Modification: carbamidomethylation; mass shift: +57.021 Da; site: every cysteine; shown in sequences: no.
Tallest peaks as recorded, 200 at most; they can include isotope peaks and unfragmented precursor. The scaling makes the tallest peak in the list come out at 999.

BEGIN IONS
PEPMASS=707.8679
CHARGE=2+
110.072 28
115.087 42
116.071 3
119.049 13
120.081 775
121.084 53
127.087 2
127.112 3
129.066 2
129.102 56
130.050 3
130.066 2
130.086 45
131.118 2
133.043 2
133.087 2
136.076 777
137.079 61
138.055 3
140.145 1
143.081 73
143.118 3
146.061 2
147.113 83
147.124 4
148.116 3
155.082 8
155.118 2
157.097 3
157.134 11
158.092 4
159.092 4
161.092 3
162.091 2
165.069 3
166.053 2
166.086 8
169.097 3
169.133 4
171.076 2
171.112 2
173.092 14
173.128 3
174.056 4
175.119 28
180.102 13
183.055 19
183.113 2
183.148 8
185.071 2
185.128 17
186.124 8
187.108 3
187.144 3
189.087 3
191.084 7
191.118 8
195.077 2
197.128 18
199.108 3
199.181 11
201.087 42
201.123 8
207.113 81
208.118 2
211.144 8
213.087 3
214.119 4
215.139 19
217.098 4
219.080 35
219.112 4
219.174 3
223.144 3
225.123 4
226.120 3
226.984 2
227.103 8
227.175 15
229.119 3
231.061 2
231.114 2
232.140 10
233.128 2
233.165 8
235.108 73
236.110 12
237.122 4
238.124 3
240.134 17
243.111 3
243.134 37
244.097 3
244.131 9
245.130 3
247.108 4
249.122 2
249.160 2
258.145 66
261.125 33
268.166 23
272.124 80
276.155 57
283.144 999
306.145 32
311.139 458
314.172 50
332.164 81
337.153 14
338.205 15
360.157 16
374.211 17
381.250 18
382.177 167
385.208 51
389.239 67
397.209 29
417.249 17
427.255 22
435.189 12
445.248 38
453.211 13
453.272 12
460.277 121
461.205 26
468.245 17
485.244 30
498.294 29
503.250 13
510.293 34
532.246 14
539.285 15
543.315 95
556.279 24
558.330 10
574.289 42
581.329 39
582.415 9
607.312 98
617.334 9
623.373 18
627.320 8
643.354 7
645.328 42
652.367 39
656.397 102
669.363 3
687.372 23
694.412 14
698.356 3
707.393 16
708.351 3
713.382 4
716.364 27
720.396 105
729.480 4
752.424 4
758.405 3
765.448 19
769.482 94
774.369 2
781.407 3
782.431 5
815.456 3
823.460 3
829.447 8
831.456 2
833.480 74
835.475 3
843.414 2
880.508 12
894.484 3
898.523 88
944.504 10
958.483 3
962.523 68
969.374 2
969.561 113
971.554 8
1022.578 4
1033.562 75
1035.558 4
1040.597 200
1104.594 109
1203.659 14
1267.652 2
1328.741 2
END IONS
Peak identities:
147.113 → y1
276.155 → y2
389.239 → y3
460.277 → y4
607.312 → y5
720.396 → y6
833.480 → y7
962.523 → y8
1033.562 → y9
1104.594 → y10
1267.652 → y11
311.139 → b2
382.177 → b3
453.211 → b4
129.102 → y1-H2O
130.086 → y1-NH3
258.145 → y2-H2O
543.315 → y5-CH4SO
656.397 → y6-CH4SO
769.482 → y7-CH4SO
898.523 → y8-CH4SO
944.504 → y8-H2O
969.561 → y9-CH4SO
1040.597 → y10-CH4SO
1203.659 → y11-CH4SO
283.144 → a2
115.087 → internal AA-CO
143.081 → internal AA
157.134 → internal AL-CO
173.092 → internal AE-CO
185.128 → internal AL
191.084 → internal M[Oxidation]A-CO
199.181 → internal LL-CO
201.087 → internal AE
207.113 → internal YA-CO
215.139 → internal EL-CO
219.080 → internal M[Oxidation]A
225.123 → internal EL-H2O
227.175 → internal LL
235.108 → internal YA
243.134 → internal EL
261.125 → internal LM[Oxidation]
272.124 → internal AAE
306.145 → internal YAA
314.172 → internal AEL
332.164 → internal LM[Oxidation]A
374.211 → internal LLM[Oxidation]
385.208 → internal AAEL
427.255 → internal AELL
435.189 → internal YAAE
445.248 → internal LLM[Oxidation]A
461.205 → internal M[Oxidation]ALE
503.250 → internal ELLM[Oxidation]
120.081 → immonium F
136.076 → immonium Y
121.084 → immonium F 13C
137.079 → immonium Y 13C
148.116 → y1 13C
208.118 → internal YA-CO 13C
236.110 → internal YA 13C
Proposed sequence: FYAAELLM[Oxidation]ALEK
P(correct): 0.99
Molecular formula: C66H103N13O19S | Monoisotopic mass: 1413.7214 Da | Error: -0.1 ppm | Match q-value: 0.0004 | Residues the ladder does not order: none

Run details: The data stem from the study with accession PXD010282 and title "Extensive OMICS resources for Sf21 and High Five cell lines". Organisms in this study: Spodoptera frugiperda and Trichoplusia ni. Sample details: strain: Sf21; material: cells; extract: tryptic peptides, high pH reversed-phase prefractionated; method: MaxQuant Andromeda peak list, HCD FTMS. Proteins were cut into peptides with trypsin. Fragments with a clear isotope pattern were recalculated as singly charged ions.